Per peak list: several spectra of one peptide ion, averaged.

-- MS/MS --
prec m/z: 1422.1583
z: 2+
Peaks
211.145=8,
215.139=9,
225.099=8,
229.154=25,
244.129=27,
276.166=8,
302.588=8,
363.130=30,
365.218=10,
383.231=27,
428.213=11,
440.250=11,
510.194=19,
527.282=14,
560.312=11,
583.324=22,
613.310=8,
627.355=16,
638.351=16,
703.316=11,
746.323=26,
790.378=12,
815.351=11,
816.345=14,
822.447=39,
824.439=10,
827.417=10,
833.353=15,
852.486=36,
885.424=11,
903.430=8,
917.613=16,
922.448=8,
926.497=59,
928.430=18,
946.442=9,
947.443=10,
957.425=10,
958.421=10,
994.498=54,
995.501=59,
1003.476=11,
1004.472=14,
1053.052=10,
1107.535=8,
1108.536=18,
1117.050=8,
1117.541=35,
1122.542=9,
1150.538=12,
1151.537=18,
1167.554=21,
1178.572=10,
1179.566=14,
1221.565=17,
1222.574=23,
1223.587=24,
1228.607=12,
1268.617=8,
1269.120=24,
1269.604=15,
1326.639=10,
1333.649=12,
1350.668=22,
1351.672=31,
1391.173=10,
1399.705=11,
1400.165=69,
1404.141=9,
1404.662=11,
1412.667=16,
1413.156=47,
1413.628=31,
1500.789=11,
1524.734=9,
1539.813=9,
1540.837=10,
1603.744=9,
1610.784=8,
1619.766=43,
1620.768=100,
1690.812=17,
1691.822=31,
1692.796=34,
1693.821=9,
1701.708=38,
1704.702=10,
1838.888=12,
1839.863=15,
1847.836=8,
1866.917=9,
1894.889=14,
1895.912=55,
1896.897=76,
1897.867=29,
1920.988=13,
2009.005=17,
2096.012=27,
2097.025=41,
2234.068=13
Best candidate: FD(mmts)GFVHSIGFAPGDQLDGDYVNAVTR
P(correct): 0.90
Not ruled out: none
Formula: C127H183N33O40S
Theoretical neutral mass: 2842.3021 Da
Bonds covered: 9 of 25
Protein match: Enoyl-[acyl-carrier-protein] reductase [NADH] FabI (fabI, P0AEK4)
Interpreted peaks:
  276.166 y2
  560.312 y5
  822.447 y7
  994.498 y9
  995.501 y19-H2O++
  1004.472 y19++
  1107.535 y21-H2O++
  1333.649 y12-NH3
  1350.668 y12
  1351.672 y12 isotope
  1413.156 parent-H2O++
  1413.628 parent-NH3++
  1619.766 y15
  1690.812 y16
  1691.822 y16 isotope
  1894.889 y18

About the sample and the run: The sample comes from Escherichia coli. Ion dissociation was performed by HCD.